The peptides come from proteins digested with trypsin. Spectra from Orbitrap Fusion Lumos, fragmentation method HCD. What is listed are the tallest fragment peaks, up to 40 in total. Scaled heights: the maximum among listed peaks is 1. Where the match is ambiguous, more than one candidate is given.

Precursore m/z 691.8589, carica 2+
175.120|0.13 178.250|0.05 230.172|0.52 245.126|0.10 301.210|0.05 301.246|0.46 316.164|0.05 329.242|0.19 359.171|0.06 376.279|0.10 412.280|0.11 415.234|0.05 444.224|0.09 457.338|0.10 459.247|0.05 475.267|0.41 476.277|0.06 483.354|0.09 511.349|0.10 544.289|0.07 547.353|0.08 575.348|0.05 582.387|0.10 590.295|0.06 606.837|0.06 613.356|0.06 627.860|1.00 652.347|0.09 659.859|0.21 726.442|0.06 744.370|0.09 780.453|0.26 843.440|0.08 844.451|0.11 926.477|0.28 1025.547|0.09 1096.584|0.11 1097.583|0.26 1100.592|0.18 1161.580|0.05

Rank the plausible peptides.
[+229.1629]-VM[+15.9949]VAM[+15.9949]DVNSR
Estimated confidence: 99%

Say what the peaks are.
230.172 is whole tag | 301.246 is a1 | 475.267 is y4 | 659.859 is parent-CH4SO++ | 329.242 is b1 | 175.120 is y1 | 412.280 is b2-CH4SO | 844.451 is b6-CH4SO | 582.387 is b4-CH4SO | 511.349 is b3-CH4SO | 245.126 is y2-NH3 | 744.370 is y7-CH4SO | 547.353 is a3 | 843.440 is y8-CH4SO | 590.295 is y5 | 476.277 is b2 | 359.171 is y3-NH3 | 575.348 is b3

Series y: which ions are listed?
y1, y4 and y5.

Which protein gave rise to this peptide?
Orotidine 5'-phosphate decarboxylase (pyrF, B8FT07), residues 14 to 23.